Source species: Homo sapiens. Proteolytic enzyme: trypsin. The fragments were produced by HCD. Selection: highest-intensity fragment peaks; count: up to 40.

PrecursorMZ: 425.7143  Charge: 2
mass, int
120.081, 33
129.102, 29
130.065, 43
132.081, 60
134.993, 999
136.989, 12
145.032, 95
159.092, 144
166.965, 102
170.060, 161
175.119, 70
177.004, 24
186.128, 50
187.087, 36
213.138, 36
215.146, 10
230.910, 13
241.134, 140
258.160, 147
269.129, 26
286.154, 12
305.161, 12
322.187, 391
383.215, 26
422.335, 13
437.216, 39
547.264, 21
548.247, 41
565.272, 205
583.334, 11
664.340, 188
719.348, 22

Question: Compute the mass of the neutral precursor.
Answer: 849.414 Da, obtained as 2 × (m/z − 1.00728).

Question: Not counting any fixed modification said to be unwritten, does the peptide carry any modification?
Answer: No.

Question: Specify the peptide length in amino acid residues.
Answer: It contains 6 residues.

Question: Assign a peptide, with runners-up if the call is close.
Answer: WVQDFR
Estimated confidence: high, 99%

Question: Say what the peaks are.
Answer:
- 175.119: y1
- 322.187: y2
- 437.216: y3
- 565.272: y4
- 664.340: y5
- 286.154: b2
- 305.161: y2-NH3
- 547.264: y4-H2O
- 548.247: y4-NH3
- 258.160: a2
- 120.081: imm. F
- 159.092: imm. W

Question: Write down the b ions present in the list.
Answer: b2.

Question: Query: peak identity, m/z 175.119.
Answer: The ion y1 gives the peak at m/z 175.119; it corresponds to the last residue (R), charge 1+.